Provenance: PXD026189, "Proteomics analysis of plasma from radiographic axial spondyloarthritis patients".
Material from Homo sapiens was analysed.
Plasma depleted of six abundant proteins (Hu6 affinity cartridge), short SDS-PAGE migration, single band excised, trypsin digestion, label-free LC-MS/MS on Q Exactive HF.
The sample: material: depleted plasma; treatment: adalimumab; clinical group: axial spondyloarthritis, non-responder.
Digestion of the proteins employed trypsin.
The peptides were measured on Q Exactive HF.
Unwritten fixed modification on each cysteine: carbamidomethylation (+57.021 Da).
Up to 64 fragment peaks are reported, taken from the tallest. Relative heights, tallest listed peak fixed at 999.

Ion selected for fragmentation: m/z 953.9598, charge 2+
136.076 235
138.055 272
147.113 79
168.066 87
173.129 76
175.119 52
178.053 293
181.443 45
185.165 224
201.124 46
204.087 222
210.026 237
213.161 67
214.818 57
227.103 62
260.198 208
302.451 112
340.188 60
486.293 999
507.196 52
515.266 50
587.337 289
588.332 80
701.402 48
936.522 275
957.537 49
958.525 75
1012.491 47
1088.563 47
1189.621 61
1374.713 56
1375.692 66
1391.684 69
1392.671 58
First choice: VIGN[+0.9840]M[+15.9949]GQ[+0.9840]TMEQLTPELK, probability 0.85; alternatively VIGN[+0.9840]M[+15.9949]GQTMEQLTPELK with an M+1 precursor, probability 0.05
Molecular formula: C80H135N19O30S2; Monoisotopic mass: 1905.9064 Da; Matched intensity: 46%; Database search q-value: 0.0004; Organism: Homo sapiens
Labelled peaks (best match): 147.113 (y1), 185.165 (a2), 213.161 (b2), 227.103 (PE internal), 260.198 (y2), 340.188 (PEL internal), 486.293 (y4), 587.337 (y5), 957.537 (y8), 1088.563 (y9), 1189.621 (y10), 1375.692 (y12)